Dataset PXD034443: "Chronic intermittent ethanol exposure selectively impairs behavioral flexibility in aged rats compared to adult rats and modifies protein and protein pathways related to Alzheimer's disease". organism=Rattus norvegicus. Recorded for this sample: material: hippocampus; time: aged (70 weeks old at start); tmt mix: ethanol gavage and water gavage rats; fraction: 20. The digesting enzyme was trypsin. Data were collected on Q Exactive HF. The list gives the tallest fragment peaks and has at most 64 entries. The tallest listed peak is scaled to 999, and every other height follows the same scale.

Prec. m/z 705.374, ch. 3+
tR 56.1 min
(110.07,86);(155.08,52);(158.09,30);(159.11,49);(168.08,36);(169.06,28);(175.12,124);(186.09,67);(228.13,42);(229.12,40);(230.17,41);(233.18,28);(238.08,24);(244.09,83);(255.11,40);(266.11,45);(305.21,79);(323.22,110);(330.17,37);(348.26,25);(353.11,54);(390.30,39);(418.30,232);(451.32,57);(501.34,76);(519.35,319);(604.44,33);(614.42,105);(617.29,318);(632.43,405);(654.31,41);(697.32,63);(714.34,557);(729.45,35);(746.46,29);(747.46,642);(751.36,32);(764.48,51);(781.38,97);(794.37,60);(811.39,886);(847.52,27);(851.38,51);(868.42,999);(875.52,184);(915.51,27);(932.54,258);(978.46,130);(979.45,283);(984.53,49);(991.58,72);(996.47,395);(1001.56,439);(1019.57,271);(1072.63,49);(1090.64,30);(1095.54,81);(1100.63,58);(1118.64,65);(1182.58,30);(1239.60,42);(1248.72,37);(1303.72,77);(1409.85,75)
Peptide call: [+304.2071]-LTLDQGSVQGPPPESER
Confidence in the match: 99%
PTMs: a TMTpro tag on the N-terminus
Formula: C84[13C]7H149N23[15N]2O32
Theoretical neutral mass: 2113.0976 Da
Bond coverage: 13 of 16
Fragment assignments: 175.12 y1, 617.29 y5, 714.34 y6, 811.39 y7, 868.42 y8, 996.47 y9, 1095.54 y10, 1182.58 y11, 1239.60 y12, 418.30 b1, 519.35 b2, 632.43 b3, 747.46 b4, 875.52 b5, 932.54 b6, 1019.57 b7, 1118.64 b8, 1303.72 b10, 158.09 y1-17, 697.32 y6-17, 794.37 y7-17, 851.38 y8-17, 978.46 y9-18, 979.45 y9-17, 501.34 b2-18, 614.42 b3-18, 729.45 b4-18, 915.51 b6-17, 1001.56 b7-18, 1100.63 b8-18, 390.30 a1, 604.44 a3, 847.52 a5, 991.58 a7, 1090.64 a8, 155.08 GP internal, 186.09 QG internal, 228.13 VQ internal, 229.12 LD internal, 244.09 DQ internal, 330.17 TLD internal, 305.21 tag ion